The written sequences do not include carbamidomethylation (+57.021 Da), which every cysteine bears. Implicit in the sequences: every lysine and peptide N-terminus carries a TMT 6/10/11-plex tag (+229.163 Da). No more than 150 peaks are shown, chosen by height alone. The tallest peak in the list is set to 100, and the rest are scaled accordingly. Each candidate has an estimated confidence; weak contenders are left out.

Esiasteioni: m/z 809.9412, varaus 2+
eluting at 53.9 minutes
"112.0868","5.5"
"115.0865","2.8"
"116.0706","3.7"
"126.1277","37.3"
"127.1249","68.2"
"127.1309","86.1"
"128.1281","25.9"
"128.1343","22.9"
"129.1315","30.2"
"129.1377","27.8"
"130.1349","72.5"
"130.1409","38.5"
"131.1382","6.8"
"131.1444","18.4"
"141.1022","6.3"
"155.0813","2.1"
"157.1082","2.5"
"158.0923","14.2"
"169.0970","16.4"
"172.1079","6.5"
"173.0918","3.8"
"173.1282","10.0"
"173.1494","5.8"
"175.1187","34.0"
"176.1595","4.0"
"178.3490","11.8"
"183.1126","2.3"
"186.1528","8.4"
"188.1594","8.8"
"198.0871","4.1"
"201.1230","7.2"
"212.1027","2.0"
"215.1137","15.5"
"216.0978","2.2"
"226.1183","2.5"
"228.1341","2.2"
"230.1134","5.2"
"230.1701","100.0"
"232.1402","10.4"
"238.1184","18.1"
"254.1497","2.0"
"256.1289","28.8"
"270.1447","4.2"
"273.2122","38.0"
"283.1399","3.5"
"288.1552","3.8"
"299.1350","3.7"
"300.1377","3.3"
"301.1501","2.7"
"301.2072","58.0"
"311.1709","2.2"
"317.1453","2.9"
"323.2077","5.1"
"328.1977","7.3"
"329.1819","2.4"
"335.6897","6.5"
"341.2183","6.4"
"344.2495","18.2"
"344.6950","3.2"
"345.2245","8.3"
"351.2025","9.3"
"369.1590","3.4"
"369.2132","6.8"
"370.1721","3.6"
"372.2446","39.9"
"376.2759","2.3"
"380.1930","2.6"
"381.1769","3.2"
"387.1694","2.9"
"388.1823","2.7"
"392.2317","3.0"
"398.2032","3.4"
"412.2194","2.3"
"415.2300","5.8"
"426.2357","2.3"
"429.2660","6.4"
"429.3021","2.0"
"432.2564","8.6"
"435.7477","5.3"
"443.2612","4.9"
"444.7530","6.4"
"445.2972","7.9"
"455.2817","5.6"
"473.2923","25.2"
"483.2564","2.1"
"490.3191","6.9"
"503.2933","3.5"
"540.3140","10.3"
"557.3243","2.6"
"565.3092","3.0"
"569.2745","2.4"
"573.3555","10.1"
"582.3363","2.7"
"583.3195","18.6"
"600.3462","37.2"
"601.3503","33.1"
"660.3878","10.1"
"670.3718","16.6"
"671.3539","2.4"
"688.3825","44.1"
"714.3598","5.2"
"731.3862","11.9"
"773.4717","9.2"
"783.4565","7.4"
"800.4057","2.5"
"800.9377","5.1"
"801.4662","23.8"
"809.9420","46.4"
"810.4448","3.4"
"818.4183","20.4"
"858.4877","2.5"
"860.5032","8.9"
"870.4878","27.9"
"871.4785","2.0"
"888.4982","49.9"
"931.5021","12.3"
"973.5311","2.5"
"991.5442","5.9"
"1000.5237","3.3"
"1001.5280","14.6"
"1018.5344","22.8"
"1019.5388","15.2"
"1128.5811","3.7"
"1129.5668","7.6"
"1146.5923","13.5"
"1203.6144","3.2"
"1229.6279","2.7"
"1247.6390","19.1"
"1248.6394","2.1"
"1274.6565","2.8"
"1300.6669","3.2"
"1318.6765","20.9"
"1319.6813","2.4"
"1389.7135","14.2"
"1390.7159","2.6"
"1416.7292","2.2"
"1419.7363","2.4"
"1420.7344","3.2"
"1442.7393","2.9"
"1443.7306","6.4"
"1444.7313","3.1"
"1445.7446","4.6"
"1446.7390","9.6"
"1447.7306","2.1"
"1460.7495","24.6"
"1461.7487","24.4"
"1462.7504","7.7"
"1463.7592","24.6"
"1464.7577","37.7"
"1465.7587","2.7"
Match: AATQSLSMPASLGR
Confidence: 99%
Runners-up: n/a
Mods: only the fixed ones; Chemical formula: C65[13C]4H120N19[15N]O22S; Mass error: -2.0 ppm; Share of listed intensity explained: 79%; Observed mass: 1617.868 Da; Specificity: one end was not made by the enzyme; Order not shown by the fragments: none
Explained peaks:
112.0868 → imm(R-NH3)
126.1277 → tag reporter
127.1249 → tag reporter
127.1309 → tag reporter
128.1281 → tag reporter
128.1343 → tag reporter
129.1315 → tag reporter
129.1377 → tag reporter
130.1349 → tag reporter
130.1409 → tag reporter
131.1382 → tag reporter
131.1444 → tag reporter
141.1022 → internal-PA-CO
155.0813 → internal-AT-H2O
157.1082 → y_1-H2O+
158.0923 → y_1-NH3+
169.0970 → internal-PA
173.0918 → internal-AT
173.1282 → internal-SL-CO
175.1187 → y_1+
183.1126 → internal-SL-H2O
198.0871 → internal-QS-H2O
201.1230 → internal-SL
212.1027 → internal-TQ-H2O
215.1137 → y_2-NH3+
216.0978 → internal-QS
230.1134 → internal-TQ
230.1701 → whole tag
232.1402 → y_2+
238.1184 → internal-PAS-H2O
256.1289 → internal-PAS
270.1447 → internal-SLS-H2O
273.2122 → a_1+
283.1399 → internal-ATQ-H2O
288.1552 → internal-SLS
299.1350 → internal-TQS-H2O
300.1377 → internal-MPA
301.1501 → internal-ATQ
301.2072 → b_1+
311.1709 → internal-QSL-H2O
317.1453 → internal-TQS
328.1977 → y_3-NH3+
329.1819 → internal-QSL
344.2495 → a_2+
345.2245 → y_3+
369.2132 → internal-PASL
372.2446 → b_2+
387.1694 → internal-SMPA
388.1823 → internal-ATQS
415.2300 → y_4-NH3+
426.2357 → internal-PASLG
432.2564 → y_4+
445.2972 → a_3+
455.2817 → b_3-H2O+
473.2923 → b_3+
503.2933 → y_5+
582.3363 → y_6-H2O+
583.3195 → y_6-NH3+
600.3462 → y_6+
660.3878 → a_5+
670.3718 → b_5-H2O+
671.3539 → b_5-NH3+
688.3825 → b_5+
714.3598 → y_7-NH3+
731.3862 → y_7+
773.4717 → a_6+
783.4565 → b_6-H2O+
800.4057 → y_8-H2O+
800.9377 → parent-H2O++
801.4662 → b_6+
809.9420 → parent++
810.4448 → parent++ 13C
818.4183 → y_8+
860.5032 → a_7+
870.4878 → b_7-H2O+
871.4785 → b_7-NH3+
888.4982 → b_7+
931.5021 → y_9+
1000.5237 → y_10-H2O+
1001.5280 → b_8-H2O+
1018.5344 → y_10+
1019.5388 → y_10+ 13C
1128.5811 → y_11-H2O+
1129.5668 → y_11-NH3+
1146.5923 → y_11+
1229.6279 → y_12-H2O+
1247.6390 → y_12+
1248.6394 → y_12+ 13C
1274.6565 → b_11+
1300.6669 → y_13-H2O+
1318.6765 → y_13+
1319.6813 → y_13+ 13C

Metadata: The study covers Homo sapiens and Mus musculus. Proteins were proteolysed with trypsin. Spectra were recorded on LTQ Orbitrap using HCD fragmentation.